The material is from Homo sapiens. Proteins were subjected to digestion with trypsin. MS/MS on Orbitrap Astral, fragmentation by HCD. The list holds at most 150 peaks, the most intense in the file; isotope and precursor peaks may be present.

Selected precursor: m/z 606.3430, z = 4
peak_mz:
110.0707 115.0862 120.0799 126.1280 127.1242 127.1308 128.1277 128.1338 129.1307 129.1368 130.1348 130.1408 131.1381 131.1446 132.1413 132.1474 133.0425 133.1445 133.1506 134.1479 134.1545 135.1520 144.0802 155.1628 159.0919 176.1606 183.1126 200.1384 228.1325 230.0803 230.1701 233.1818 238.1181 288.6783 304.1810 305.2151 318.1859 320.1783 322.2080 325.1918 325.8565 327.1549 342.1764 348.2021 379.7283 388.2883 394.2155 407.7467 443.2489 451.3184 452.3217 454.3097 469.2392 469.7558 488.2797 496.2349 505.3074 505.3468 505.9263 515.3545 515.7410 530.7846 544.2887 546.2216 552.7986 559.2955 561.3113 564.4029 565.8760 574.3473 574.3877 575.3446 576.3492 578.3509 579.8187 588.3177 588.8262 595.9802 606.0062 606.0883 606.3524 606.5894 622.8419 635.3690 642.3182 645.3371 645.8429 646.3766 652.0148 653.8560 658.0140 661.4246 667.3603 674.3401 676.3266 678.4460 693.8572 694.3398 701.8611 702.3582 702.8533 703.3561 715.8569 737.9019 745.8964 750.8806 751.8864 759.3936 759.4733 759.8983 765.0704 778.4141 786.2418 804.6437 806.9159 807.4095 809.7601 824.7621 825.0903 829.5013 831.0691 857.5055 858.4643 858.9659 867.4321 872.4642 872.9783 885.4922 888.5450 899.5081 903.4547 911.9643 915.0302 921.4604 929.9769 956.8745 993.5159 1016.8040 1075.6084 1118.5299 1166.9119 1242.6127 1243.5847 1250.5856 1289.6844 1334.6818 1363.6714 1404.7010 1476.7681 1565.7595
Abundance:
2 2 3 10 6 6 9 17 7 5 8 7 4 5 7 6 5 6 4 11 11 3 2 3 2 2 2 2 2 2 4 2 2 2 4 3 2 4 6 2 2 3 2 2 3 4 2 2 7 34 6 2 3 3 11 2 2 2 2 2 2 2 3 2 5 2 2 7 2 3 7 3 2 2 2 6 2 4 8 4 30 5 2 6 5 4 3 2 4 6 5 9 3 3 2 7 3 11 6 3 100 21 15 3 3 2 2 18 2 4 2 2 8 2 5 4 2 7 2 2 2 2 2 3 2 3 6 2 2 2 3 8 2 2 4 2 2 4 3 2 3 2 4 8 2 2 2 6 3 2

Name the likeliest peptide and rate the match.
* [TMTpro]-GRDTLQEANDILNNLK[TMTpro], 99%

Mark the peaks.
126.1280 (tag reporter), 127.1242 (tag reporter), 127.1308 (tag reporter), 128.1277 (tag reporter), 128.1338 (tag reporter), 129.1307 (tag reporter), 129.1368 (tag reporter), 130.1348 (tag reporter), 130.1408 (tag reporter), 131.1381 (tag reporter), 131.1446 (tag reporter), 132.1413 (tag reporter), 132.1474 (tag reporter), 133.1445 (tag reporter), 133.1506 (tag reporter), 134.1479 (tag reporter), 134.1545 (tag reporter), 135.1520 (tag reporter), 200.1384 (int(LN-CO)), 228.1325 (int(LN)), 305.2151 (cleaved tag), 342.1764 (int(LNN)), 451.3184 (y1), 452.3217 (y1 M+1), 488.2797 (b6 2+), 544.2887 (b7-NH3 2+), 552.7986 (b7 2+), 564.4029 (y2), 588.3177 (b8 2+), 645.3371 (b9 2+), 645.8429 (b9 2+ M+1), 661.4246 (y3-NH3), 678.4460 (y3), 694.3398 (b10-NH3 2+), 702.8533 (b10 2+), 703.3561 (b10 2+ M+1), 750.8806 (b11-NH3 2+), 759.3936 (b11 2+), 759.8983 (b11 2+ M+1), 888.5450 (y5-NH3), 921.4604 (b14-NH3 2+), 929.9769 (b14 2+), 1289.6844 (b9), 1404.7010 (b10)

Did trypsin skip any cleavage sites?
1 altogether: after R2.

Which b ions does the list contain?
b6, b7, b8, b9, b10, b11 and b14.